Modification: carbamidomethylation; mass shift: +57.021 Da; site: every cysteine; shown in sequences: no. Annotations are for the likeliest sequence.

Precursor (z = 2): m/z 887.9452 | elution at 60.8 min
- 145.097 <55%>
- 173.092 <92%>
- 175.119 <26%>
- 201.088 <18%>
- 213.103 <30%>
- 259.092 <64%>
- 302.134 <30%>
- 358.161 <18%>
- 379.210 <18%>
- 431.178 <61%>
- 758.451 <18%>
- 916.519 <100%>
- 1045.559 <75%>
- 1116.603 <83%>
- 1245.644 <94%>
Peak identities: 175.119 y1 +R, 758.451 y8, 916.519 y10 +GT, 1045.559 y11 +E, 1116.603 y12 +A, 1245.644 y13 +E, 173.092 b2 +TA, 302.134 b3 +E, 431.178 b4 +E, 145.097 a2, 201.088 AE internal, 259.092 EE internal, 358.161 EEV internal
First choice: TAEEVEAEGTTGALVAAR - near certain, 99%
Modified residues: none; Mass error: +0.8 ppm; Bond coverage: 9 of 17; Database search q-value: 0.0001; Measured neutral mass: 1773.876 Da

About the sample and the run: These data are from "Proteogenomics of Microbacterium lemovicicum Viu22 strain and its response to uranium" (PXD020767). Source species: Microbacterium sp. LEw-1055. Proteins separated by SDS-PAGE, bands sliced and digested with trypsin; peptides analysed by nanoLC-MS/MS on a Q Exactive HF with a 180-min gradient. Experimental condition: strain: Viu22. Enzymatic digestion was performed using trypsin. Acquisition instrument: Q Exactive HF.